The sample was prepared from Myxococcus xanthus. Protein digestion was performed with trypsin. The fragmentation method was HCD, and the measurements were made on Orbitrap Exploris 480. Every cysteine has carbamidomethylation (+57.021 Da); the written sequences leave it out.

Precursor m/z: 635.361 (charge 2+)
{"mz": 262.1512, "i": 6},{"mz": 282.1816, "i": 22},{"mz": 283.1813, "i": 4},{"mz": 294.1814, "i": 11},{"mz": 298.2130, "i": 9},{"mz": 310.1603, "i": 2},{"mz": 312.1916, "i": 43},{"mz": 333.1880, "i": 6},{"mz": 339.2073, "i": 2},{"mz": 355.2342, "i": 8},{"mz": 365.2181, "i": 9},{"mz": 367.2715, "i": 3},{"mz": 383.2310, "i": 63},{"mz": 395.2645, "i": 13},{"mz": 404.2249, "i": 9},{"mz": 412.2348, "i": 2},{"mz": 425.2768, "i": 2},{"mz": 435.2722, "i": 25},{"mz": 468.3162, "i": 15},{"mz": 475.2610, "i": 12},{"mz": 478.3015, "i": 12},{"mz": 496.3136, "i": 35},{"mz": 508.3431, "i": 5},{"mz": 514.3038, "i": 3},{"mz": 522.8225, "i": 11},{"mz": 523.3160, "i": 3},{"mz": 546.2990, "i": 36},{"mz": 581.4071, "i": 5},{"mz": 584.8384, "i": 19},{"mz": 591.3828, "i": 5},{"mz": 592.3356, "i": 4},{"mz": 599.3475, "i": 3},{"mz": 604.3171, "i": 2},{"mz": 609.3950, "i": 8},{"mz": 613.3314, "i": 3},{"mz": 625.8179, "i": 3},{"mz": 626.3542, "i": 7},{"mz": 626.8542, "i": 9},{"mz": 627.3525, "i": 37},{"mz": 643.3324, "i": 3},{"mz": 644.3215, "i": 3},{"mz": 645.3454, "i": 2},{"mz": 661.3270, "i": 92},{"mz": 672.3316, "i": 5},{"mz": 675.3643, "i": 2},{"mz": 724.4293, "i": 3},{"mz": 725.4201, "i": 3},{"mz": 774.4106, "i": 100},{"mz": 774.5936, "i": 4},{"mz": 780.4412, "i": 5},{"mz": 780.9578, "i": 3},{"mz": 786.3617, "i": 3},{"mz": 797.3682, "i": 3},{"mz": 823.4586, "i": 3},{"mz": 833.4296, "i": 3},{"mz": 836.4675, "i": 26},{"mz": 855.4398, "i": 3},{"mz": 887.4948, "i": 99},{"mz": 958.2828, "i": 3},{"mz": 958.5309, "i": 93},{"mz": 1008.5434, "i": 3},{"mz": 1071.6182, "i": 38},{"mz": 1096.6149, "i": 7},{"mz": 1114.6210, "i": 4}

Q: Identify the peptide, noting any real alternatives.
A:
1. TPLALIDAAASAR | 0.99

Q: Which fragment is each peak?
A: int PLA at 282.1816, b3-H2O at 294.1814, int LAL at 298.2130, b3 at 312.1916, y3 at 333.1880, a4 at 355.2342, b4-H2O at 365.2181, b4 at 383.2310, int PLAL at 395.2645, y4 at 404.2249, a5 at 468.3162, y5 at 475.2610, b5-H2O at 478.3015, b5 at 496.3136, y6 at 546.2990, y12++ at 584.8384, b6-H2O at 591.3828, b6 at 609.3950, prec-H2O++ at 626.3542, prec-NH3++ at 626.8542, y7 at 661.3270, b7 at 724.4293, y8 at 774.4106, y9 at 887.4948, y10 at 958.5309, y11 at 1071.6182